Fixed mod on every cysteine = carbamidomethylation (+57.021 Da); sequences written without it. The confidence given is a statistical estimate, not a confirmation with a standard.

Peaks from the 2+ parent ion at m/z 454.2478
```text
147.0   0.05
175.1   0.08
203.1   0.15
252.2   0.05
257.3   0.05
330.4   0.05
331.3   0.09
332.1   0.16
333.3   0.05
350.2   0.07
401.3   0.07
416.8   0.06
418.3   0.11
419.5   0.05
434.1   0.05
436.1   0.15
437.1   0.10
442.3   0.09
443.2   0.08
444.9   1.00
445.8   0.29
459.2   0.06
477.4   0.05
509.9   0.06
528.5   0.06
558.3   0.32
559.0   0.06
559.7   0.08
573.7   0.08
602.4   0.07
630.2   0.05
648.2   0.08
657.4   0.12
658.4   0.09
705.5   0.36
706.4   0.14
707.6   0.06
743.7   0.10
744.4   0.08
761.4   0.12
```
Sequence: DSFVQALK
P(correct): 99%
Other possibilities: none
Mods: none; Chemical formula: C41H66N10O13; Backbone bonds with an ion: 6 of 7; Source protein: Inositol-1-monophosphatase (KP509_30G067000, A0A8T2R542); Location: 254-261; Taxon: Ceratopteris richardii; Stretches of unproven order: D1-S2
Labelled peaks: 147.0 y1, 175.1 a2, 203.1 b2, 331.3 y3, 332.1 b3-18, 350.2 b3, 442.3 y4-17, 444.9 precursor-18^2, 459.2 y4, 558.3 y5, 630.2 b6-18, 648.2 b6, 705.5 y6, 706.4 y6 13C, 744.4 b7-17, 761.4 b7

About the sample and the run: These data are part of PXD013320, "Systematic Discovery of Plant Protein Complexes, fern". Material from Ceratopteris richardii was analysed. The sample: run type: fraction series; material: frond extract; extract: native extract, size exclusion chromatography. Enzyme: trypsin. Instrument of acquisition: Orbitrap Fusion. Fragments were measured at unit resolution, so match them within 0.5 m/z.